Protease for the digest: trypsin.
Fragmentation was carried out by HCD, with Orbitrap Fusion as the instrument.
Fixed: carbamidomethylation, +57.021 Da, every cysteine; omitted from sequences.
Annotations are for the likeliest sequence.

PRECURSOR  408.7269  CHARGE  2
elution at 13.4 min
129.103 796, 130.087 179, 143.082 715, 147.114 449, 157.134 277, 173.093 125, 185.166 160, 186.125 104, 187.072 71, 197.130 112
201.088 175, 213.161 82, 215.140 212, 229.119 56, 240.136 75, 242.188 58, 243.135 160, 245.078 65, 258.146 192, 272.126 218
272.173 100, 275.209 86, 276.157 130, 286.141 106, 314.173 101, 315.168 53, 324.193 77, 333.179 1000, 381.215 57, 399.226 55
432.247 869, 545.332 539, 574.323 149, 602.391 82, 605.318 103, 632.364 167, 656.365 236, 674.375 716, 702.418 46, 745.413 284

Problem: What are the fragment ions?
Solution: 147.114: y1 +K | 276.157: y2 +E | 333.179: y3 +G | 432.247: y4 +V | 545.332: y5 +I | 674.375: y6 +E | 745.413: y7 +A | 143.082: b2 +AA | 272.126: b3 +E | 129.103: y1-H2O | 130.087: y1-NH3 | 258.146: y2-H2O | 315.168: y3-H2O | 656.365: y6-H2O | 173.093: internal-AE-CO | 185.166: internal-IV-CO | 187.072: internal-GE | 201.088: internal-AE | 213.161: internal-IV | 215.140: internal-EI-CO | 243.135: internal-EI | 286.141: internal-VGE | 314.173: internal-AEI | 399.226: internal-EIVG

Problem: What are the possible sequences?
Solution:
* AAEIVGEK, 99%

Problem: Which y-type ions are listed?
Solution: y1, y2, y3, y4, y5, y6 and y7.

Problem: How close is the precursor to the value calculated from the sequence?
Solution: That is an error of +0.4 ppm, since the calculated m/z is 408.7267.

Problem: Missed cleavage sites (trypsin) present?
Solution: The peptide contains none.